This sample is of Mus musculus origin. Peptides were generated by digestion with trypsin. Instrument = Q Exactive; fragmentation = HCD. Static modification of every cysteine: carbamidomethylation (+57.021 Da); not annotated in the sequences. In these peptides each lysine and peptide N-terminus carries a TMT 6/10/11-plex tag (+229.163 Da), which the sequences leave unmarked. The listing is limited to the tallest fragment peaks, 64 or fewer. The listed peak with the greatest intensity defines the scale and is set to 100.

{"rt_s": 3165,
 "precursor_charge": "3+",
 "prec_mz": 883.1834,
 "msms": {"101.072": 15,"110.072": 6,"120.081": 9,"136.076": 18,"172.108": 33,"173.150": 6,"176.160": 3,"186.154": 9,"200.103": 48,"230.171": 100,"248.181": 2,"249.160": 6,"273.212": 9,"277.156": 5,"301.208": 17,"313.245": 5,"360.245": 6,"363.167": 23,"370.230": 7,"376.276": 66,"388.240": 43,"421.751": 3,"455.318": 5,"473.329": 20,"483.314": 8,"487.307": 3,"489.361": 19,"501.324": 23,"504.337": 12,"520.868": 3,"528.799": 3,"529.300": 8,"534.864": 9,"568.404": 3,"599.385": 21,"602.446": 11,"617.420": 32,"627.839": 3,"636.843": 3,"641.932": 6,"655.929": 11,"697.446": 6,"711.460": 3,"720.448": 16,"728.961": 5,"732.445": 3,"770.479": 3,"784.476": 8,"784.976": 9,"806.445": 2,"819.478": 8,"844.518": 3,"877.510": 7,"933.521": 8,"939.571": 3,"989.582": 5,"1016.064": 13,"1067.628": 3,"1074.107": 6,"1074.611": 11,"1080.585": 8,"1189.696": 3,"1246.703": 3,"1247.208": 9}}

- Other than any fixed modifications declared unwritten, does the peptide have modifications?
  No, none to report.

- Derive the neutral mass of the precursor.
  From (m/z − 1.00728) × 3 we get 2646.528 Da.

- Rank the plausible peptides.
  - ASIPLKELEQFNSDIQK 0.99

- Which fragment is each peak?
  101.072 = Q immonium, 120.081 = F immonium, 230.171 = intact tag, 273.212 = a(1), 301.208 = b(1), 360.245 = a(2), 370.230 = b(2)-H2O, 376.276 = y(1), 388.240 = b(2), 473.329 = a(3), 483.314 = b(3)-H2O, 487.307 = y(2)-NH3, 501.324 = b(3), 504.337 = y(2), 534.864 = b(6)++, 568.404 = internal PLK, 599.385 = b(7)++, 617.420 = y(3), 655.929 = b(8)++, 697.446 = internal PLKE, 711.460 = b(5), 720.448 = b(9)++, 732.445 = y(4), 784.476 = b(10)++, 784.976 = b(10)++ isotope, 819.478 = y(5), 877.510 = prec-NH3+++, 933.521 = y(6), 939.571 = internal PLKELE, 1016.064 = b(14)++, 1074.107 = y(14)++, 1074.611 = y(14)++ isotope, 1080.585 = y(7)

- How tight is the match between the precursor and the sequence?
  The calculated m/z equals 883.1806; accordingly, the error equals +3.1 ppm.